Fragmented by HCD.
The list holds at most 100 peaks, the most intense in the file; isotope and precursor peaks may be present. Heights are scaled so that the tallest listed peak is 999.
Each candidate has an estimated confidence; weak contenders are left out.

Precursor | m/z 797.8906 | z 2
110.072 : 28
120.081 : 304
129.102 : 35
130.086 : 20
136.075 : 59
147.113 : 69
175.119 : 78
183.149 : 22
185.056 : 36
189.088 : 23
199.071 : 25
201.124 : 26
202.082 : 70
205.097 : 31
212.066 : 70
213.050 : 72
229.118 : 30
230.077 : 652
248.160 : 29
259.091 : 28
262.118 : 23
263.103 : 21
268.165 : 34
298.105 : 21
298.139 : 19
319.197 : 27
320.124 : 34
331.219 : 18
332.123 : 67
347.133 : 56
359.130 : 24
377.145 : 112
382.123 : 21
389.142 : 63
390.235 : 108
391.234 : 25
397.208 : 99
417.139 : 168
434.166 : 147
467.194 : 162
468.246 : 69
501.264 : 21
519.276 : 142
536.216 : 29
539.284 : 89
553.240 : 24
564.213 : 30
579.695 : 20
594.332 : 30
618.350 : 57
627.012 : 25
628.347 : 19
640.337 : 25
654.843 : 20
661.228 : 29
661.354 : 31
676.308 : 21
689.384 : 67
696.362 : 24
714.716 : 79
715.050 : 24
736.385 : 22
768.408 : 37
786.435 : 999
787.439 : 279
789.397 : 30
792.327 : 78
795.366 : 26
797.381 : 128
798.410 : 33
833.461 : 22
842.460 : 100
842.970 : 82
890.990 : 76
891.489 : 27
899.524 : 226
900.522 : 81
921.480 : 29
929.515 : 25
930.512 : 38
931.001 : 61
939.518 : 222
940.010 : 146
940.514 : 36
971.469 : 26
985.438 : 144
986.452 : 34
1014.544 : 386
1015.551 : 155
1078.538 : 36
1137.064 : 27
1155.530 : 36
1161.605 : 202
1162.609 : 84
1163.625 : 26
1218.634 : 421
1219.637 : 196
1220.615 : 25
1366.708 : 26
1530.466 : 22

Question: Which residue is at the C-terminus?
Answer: K, that is, lysine.

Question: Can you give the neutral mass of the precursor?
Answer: Result 1593.767 Da; calc: (m/z − 1.00728) × 2.

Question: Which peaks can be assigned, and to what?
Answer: y1 +K 147.11; y2 +T 248.16; y3 +A 319.20; y4 +A 390.24; y5 +E 519.28; y6 +V 618.35; y7 +A 689.38; y8 +P 786.44; y9 +L 899.52; y10 +D 1014.54; y11 +F 1161.61; y12 +G 1218.63; b2 +DN 230.08; b3 +F 377.15; b4 +G 434.17; y1-H2O 129.10; y1-NH3 130.09; y5-H2O 501.26; b2-H2O 212.07; b2-NH3 213.05; b4-NH3 417.14; b5-NH3 564.21; b7-NH3 792.33; a2 202.08; int(DL-CO) 201.12; int(FG) 205.10; int(DL) 229.12; int(NF) 262.12; int(FD) 263.10; int(PAV) 268.17; int(GFD) 320.12; int(DLPA) 397.21; int(FGFD) 467.19; int(PAVEA) 468.25; int(PAVEAA) 539.28; imm(F) 120.08; y8 isotope 787.44; y9 isotope 900.52; y10 isotope 1015.55; y11 isotope 1162.61; y12 isotope 1219.64

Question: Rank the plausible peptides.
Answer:
- DNFGFDLPAVEAATK (99%)

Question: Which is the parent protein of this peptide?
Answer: Spectrin beta chain, non-erythrocytic 1 (SPTBN1, Q01082), residues 448 to 462.